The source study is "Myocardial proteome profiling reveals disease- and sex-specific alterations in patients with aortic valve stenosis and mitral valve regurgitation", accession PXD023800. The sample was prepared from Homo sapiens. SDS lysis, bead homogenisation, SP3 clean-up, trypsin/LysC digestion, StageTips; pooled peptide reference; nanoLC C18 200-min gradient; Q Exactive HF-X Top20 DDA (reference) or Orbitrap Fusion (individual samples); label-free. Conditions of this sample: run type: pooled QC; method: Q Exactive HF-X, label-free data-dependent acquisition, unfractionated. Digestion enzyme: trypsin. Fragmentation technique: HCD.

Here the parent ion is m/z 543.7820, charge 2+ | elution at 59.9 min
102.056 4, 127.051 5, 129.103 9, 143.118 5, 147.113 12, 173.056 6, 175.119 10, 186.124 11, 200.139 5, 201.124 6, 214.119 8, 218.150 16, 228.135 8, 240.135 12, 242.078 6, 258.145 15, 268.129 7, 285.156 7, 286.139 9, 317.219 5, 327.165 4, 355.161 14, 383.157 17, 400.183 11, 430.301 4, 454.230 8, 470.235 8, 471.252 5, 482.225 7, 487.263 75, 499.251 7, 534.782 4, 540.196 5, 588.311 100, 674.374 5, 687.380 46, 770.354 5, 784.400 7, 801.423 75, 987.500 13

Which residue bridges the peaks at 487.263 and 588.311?
The match is threonine (T): gap 101.048, residue mass 101.048.

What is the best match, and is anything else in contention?
N(deam)GINVTPSQR
P(correct): 95%
Runners-up: n/a

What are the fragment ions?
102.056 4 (none), 127.051 5 (none), 129.103 9 (none), 143.118 5 (none), 147.113 12 (none), 173.056 6 (b2), 175.119 10 (y1), 186.124 11 (internal-NV-28), 200.139 5 (internal-IN-28), 201.124 6 (internal-VT), 214.119 8 (internal-NV), 218.150 16 (none), 228.135 8 (internal-IN), 240.135 12 (none), 242.078 6 (none), 258.145 15 (a3), 268.129 7 (b3-18), 285.156 7 (internal-GIN), 286.139 9 (b3), 317.219 5 (none), 327.165 4 (none), 355.161 14 (none), 383.157 17 (b4-17), 400.183 11 (b4), 430.301 4 (none), 454.230 8 (none), 470.235 8 (y4-17), 471.252 5 (none), 482.225 7 (b5-17), 487.263 75 (y4), 499.251 7 (b5), 534.782 4 (none), 540.196 5 (none), 588.311 100 (y5), 674.374 5 (none), 687.380 46 (y6), 770.354 5 (none), 784.400 7 (y7-17), 801.423 75 (y7), 987.500 13 (none)